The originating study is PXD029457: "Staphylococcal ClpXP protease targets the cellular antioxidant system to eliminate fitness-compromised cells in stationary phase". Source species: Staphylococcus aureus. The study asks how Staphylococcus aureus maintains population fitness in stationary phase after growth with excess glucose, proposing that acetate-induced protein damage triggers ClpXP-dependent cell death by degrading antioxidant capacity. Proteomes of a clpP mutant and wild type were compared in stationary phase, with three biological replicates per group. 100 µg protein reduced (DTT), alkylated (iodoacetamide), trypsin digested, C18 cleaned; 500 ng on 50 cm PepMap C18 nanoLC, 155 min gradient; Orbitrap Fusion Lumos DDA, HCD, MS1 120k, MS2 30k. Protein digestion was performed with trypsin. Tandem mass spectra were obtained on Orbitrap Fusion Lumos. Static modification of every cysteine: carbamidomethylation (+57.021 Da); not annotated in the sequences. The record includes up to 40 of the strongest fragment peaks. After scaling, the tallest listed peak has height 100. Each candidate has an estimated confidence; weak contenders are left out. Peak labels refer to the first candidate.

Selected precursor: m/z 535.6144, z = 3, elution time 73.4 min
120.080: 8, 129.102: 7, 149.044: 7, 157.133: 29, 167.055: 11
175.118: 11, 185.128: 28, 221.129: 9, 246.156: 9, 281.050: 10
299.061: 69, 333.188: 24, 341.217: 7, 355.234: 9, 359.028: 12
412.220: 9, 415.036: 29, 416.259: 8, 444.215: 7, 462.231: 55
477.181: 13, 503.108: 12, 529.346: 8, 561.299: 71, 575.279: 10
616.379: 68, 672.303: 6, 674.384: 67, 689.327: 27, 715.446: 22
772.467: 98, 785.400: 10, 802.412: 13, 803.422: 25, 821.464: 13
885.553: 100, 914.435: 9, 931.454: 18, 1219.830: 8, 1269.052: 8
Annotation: y1 +R = 175.118, y2 +A = 246.156, y3 +S = 333.188, y4 +E = 462.231, y5 +V = 561.299, y6 +L = 674.384, y7 +E = 803.422, b4 = 412.220, b5 +Y = 575.279, b6 +N = 689.327, b7 +L = 802.412, b8 +E = 931.454, y4-H2O = 444.215, b6-NH3 = 672.303, b8-NH3 = 914.435
Putative peptide: SPINYNLELVESAR
ID confidence: high, 99%
Other contenders: nothing close
Elemental formula: C70H113N19O24
Calculated monoisotopic mass: 1603.8206 Da
Error: +0.5 ppm
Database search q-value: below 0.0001
Protein match: Cysteine--tRNA ligase (cysS, Q932G0)
Observed mass: 1603.821 Da